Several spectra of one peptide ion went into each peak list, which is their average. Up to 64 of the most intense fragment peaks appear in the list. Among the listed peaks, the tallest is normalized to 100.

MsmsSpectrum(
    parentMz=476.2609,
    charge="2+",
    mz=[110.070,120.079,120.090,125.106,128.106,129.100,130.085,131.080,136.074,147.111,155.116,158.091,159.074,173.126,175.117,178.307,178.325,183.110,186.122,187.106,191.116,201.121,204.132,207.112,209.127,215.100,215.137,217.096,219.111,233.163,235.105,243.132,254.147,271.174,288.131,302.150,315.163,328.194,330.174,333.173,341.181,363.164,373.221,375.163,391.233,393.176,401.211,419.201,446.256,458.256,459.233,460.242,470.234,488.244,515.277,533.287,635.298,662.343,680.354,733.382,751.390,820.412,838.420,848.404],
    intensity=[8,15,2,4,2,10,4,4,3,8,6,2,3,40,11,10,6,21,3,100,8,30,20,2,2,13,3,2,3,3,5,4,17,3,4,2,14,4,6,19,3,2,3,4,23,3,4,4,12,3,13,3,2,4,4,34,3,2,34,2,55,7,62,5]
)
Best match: LSAFSLEGK (0.99)
Calculated mass: 950.5073 Da
Organism: Escherichia coli
Peaks accounted for: Imm-F = 120.079; y(1)-H2O = 129.100; y(1)-NH3 = 130.085; int. SA-CO = 131.080; y(1) = 147.111; int. SA = 159.074; a(2) = 173.126; b(2)-H2O = 183.110; y(2)-H2O = 186.122; y(2)-NH3 = 187.106; int. AF-CO = 191.116; b(2) = 201.121; y(2) = 204.132; int. FS-CO = 207.112; int. LE-CO = 215.137; int. FS-H2O = 217.096; int. AF = 219.111; int. FS = 235.105; int. LE = 243.132; b(3)-H2O = 254.147; y(3)-H2O = 315.163; y(3) = 333.173; int. SAFS = 393.176; b(4)-H2O = 401.211; y(4) = 446.256; b(5)-H2O = 488.244; y(5)-H2O = 515.277; y(5) = 533.287; y(6)-H2O = 662.343; y(6) = 680.354; y(7)-H2O = 733.382; y(7) = 751.390; y(8)-H2O = 820.412; y(8) = 838.420

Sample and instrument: Taxonomy: Escherichia coli. Fragmentation was carried out by HCD.